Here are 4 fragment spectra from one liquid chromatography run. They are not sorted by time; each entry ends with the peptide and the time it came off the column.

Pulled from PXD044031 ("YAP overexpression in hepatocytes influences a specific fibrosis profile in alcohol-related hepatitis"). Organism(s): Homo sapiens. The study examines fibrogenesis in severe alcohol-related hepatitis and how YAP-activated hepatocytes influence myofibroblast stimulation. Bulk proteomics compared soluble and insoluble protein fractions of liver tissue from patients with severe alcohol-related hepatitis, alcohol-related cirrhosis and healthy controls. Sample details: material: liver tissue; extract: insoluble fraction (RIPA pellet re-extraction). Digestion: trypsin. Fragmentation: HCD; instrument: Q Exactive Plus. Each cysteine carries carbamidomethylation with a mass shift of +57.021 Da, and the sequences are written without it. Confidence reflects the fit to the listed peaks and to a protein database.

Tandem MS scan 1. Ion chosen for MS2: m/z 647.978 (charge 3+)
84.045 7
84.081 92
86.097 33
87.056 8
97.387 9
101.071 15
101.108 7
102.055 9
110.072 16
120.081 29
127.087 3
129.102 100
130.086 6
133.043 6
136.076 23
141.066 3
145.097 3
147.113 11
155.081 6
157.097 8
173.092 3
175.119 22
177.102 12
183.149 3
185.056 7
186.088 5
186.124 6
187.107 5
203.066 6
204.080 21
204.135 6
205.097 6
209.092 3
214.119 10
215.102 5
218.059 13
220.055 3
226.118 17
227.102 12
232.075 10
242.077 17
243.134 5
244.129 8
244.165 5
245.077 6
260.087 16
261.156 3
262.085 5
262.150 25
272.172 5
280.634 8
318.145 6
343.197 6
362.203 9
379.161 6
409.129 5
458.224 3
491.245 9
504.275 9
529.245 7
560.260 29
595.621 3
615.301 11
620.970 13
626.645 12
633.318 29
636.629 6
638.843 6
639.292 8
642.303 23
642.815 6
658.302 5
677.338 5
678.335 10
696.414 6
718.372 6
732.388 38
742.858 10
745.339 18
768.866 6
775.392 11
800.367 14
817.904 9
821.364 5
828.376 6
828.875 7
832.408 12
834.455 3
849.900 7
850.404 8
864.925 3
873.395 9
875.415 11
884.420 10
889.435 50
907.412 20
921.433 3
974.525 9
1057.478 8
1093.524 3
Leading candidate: KDVDEAYM[Oxidation]NKVELESR - very high, 99%
Assigned peaks: 175.12 y1 | 262.15 y2 | 504.28 y4 | 633.32 y5 | 732.39 y6 | 974.53 y8 | 642.82 y10++ | 678.34 y11++ | 742.86 y12++ | 800.37 y13++ | 849.90 y14++ | 907.41 y15++ | 244.13 b2 | 343.20 b3 | 458.22 b4 | 658.30 b6 | 821.36 b7 | 817.90 y14-CH4SO++ | 875.42 y15-CH4SO++ | 226.12 b2-H2O | 227.10 b2-NH3 | 101.11 a1 | 626.65 p-CH4SO+++ | 642.30 p-NH3+++ | 84.05 Imm-E-H2O | 84.08 Imm-K-NH3 | 86.10 Imm-L/I | 87.06 Imm-N | 102.06 Imm-E | 136.08 Imm-Y | 850.40 y14++ iso1
Likely interfering peptide: CAPGYYGNPSQGQPCQR, 3+, precursor 647.28. Ions: 232.08 b2 | 560.26 y4 | 745.34 y6 | 873.40 y7 | 1057.48 y9
RT (min): 57.5

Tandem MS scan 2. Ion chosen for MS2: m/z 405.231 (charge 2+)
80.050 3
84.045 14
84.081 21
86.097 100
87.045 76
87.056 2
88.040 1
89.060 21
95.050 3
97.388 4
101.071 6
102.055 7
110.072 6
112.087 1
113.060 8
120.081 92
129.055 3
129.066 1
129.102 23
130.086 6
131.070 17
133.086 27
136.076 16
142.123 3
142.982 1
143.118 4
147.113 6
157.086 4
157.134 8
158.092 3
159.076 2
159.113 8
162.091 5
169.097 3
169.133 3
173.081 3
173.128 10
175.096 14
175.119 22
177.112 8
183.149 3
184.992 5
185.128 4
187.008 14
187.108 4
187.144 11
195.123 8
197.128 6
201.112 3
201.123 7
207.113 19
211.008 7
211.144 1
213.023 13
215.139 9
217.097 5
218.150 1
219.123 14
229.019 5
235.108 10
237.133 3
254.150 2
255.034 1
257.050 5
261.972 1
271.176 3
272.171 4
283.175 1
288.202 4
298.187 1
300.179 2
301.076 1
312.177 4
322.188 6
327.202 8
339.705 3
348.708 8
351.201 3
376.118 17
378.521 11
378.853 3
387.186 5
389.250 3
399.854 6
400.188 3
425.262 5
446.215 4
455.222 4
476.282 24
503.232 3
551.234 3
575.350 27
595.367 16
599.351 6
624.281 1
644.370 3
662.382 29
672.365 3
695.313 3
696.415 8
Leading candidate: FSVSTLR - very high, 99%
Assigned peaks: 175.12 y1 | 288.20 y2 | 389.25 y3 | 476.28 y4 | 575.35 y5 | 662.38 y6 | 235.11 b2 | 158.09 y1-NH3 | 271.18 y2-NH3 | 644.37 y6-H2O | 217.10 b2-H2O | 207.11 a2 | 86.10 Imm-L/I | 112.09 Imm-R-NH3 | 120.08 Imm-F
RT (min): 72.9

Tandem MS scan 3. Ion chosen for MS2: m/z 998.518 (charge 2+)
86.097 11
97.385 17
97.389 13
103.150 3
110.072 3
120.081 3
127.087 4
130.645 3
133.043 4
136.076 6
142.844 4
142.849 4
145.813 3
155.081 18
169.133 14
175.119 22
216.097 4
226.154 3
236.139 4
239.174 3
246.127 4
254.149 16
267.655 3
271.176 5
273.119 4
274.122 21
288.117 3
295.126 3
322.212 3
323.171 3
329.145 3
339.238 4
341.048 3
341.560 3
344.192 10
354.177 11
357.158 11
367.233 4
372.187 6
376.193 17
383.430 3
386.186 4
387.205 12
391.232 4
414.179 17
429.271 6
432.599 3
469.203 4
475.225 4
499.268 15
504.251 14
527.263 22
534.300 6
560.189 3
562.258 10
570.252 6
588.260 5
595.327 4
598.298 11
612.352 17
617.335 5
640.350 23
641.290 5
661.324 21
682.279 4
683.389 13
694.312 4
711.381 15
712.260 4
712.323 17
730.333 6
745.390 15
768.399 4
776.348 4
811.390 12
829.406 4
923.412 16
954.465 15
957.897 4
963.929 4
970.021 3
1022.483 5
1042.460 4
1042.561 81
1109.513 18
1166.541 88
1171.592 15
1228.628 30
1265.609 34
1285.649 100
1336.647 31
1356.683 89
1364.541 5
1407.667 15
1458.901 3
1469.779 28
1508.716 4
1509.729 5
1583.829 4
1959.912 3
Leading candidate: GPVCLLAGGEPTVQLQGSGR - very high, 99%
Assigned peaks: 175.12 y1 | 376.19 y4 | 504.25 y5 | 617.34 y6 | 745.39 y7 | 1042.56 y10 | 1171.59 y11 | 1228.63 y12 | 1285.65 y13 | 1356.68 y14 | 1469.78 y15 | 155.08 b2 | 254.15 b3 | 414.18 b4 | 527.26 b5 | 640.35 b6 | 711.38 b7 | 768.40 b8 | 954.47 b10 | 236.14 b3-H2O | 127.09 a2 | 226.15 a3 | 386.19 a4 | 499.27 a5 | 612.35 a6 | 683.39 a7 | 246.13 int. CL-CO | 273.12 int. QGS | 274.12 int. CL | 357.16 int. PVC | 387.21 int. CLL | 86.10 Imm-L/I | 133.04 Imm-C(cam)
RT (min): 108.6

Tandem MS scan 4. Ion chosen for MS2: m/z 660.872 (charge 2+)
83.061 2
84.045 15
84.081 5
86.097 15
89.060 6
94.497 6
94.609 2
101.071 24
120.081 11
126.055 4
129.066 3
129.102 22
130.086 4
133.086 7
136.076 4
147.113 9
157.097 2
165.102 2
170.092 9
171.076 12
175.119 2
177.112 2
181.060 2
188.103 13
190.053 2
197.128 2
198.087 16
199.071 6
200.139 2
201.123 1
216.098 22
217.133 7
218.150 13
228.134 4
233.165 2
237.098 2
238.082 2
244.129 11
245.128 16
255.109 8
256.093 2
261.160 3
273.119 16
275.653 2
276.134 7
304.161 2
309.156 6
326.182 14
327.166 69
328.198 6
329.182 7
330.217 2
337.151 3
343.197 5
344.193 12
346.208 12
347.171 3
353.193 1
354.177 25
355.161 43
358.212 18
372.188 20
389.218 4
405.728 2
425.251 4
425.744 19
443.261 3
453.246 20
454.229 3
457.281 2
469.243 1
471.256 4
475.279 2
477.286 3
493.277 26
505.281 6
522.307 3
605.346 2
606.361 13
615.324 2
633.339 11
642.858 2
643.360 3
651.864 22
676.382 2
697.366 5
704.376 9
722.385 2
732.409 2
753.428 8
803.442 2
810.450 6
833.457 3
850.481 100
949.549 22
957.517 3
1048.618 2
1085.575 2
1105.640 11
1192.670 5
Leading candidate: QSGVVPFIFQAK - very high, 99%
Assigned peaks: 147.11 y1 | 218.15 y2 | 346.21 y3 | 493.28 y4 | 606.36 y5 | 753.43 y6 | 850.48 y7 | 425.74 y7++ | 949.55 y8 | 475.28 y8++ | 1048.62 y9 | 1105.64 y10 | 1192.67 y11 | 216.10 b2 | 273.12 b3 | 372.19 b4 | 471.26 b5 | 129.10 y1-H2O | 130.09 y1-NH3 | 200.14 y2-H2O | 201.12 y2-NH3 | 328.20 y3-H2O | 329.18 y3-NH3 | 833.46 y7-NH3 | 198.09 b2-H2O | 199.07 b2-NH3 | 255.11 b3-H2O | 256.09 b3-NH3 | 354.18 b4-H2O | 355.16 b4-NH3 | 453.25 b5-H2O | 454.23 b5-NH3 | 697.37 b7-H2O | 810.45 b8-H2O | 957.52 b9-H2O | 1085.58 b10-H2O | 101.07 a1 | 188.10 a2 | 344.19 a4 | 443.26 a5 | 651.86 p-H2O++ | 157.10 int. GV | 197.13 int. VP | 217.13 int. PF-CO | 233.17 int. FI-CO | 244.13 int. SGV | 245.13 int. PF | 261.16 int. FI | 276.13 int. FQ | 343.20 int. SGVV | 347.17 int. FQA | 358.21 int. PFI | 389.22 int. IFQ | 457.28 int. VPFI | 505.28 int. PFIF | 633.34 int. PFIFQ | 704.38 int. PFIFQA | 84.05 Imm-Q-NH3 | 84.08 Imm-K-NH3 | 86.10 Imm-L/I | 120.08 Imm-F
RT (min): 119.6